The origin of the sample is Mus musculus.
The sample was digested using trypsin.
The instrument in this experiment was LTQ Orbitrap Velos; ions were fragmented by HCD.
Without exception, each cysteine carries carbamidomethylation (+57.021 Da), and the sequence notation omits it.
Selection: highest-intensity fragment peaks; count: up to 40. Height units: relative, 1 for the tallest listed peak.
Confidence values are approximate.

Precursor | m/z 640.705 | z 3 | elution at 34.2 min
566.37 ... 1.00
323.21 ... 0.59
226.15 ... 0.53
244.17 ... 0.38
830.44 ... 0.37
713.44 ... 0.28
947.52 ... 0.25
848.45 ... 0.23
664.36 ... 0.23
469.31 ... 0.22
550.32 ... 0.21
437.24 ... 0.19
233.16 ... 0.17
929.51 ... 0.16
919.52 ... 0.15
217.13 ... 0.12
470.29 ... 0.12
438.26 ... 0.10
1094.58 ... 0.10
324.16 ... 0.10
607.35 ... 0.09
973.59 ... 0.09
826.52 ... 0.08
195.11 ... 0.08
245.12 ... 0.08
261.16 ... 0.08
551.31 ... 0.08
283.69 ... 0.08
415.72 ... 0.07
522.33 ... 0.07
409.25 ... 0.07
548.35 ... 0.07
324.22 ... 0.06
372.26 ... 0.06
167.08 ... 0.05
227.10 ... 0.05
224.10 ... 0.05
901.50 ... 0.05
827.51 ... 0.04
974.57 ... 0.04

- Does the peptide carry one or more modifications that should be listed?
  No modifications to list.

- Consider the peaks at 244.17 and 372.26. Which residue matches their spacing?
  They sit 128.09 apart, and that matches lysine (K) (residue mass 128.09).

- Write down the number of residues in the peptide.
  It contains 18 residues.

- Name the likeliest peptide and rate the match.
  {"PPELLGGPSVFIFPPKPK": "99%"}

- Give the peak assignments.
  - 244.17: y2
- 372.26: y3
- 469.31: y4
- 566.37: y5
- 283.69: y5++
- 713.44: y6
- 826.52: y7
- 973.59: y8
- 195.11: b2
- 324.16: b3
- 437.24: b4
- 550.32: b5
- 607.35: b6
- 664.36: b7
- 848.45: b9
- 947.52: b10
- 1094.58: b11
- 226.15: y2-H2O
- 830.44: b9-H2O
- 929.51: b10-H2O
- 409.25: a4
- 522.33: a5
- 919.52: a10
- 227.10: int PE
- 233.16: int FI-CO
- 261.16: int FI
- 323.21: int PPK

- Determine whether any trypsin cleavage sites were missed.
  No missed sites.

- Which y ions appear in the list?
  y2, y3, y4, y5, y6, y7 and y8.

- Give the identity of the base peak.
  m/z 566.37 is labelled y5, which refers to the last 5 residues (PPKPK), charge 1+.